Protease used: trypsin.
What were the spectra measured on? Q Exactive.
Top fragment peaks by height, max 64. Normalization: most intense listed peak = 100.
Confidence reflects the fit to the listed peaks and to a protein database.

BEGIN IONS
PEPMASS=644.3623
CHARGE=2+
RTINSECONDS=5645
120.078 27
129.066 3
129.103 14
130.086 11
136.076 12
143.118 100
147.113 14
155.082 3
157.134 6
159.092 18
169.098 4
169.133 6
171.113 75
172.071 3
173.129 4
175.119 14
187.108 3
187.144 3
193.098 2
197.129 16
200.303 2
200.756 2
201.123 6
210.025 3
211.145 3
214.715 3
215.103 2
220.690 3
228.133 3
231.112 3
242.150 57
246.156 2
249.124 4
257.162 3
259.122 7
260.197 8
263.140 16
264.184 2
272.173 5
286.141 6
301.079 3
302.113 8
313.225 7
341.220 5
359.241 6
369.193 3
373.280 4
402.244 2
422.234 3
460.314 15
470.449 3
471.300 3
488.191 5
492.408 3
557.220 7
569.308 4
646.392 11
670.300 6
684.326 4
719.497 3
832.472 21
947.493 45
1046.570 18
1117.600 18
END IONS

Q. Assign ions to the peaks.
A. y1-H2O 129.103; y1-NH3 130.086; a2 143.118; y1 147.113; W immonium 159.092; b2 171.113; SL-CO internal 173.129; VD-CO internal 187.108; SL internal 201.123; VD internal 215.103; b3 242.150; y2 260.197; AVD internal 286.141; DW internal 302.113; a4 313.225; b4 341.220; y3 373.280; y4 460.314; DWW internal 488.191; y5 646.392; y6 832.472; y7 947.493; y8 1046.570; y9 1117.600

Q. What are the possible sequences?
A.
1. GLAVDWWSLLK	99%

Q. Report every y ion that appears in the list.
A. y1, y2, y3, y4, y5, y6, y7, y8 and y9.

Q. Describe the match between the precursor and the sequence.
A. The deviation from the calculated m/z of 644.3584 is +6.0 ppm.

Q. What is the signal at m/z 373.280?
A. The ion observed at m/z 373.280 is y3. It represents the last 3 residues (LLK), charge 1+.

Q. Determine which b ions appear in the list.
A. b2, b3 and b4.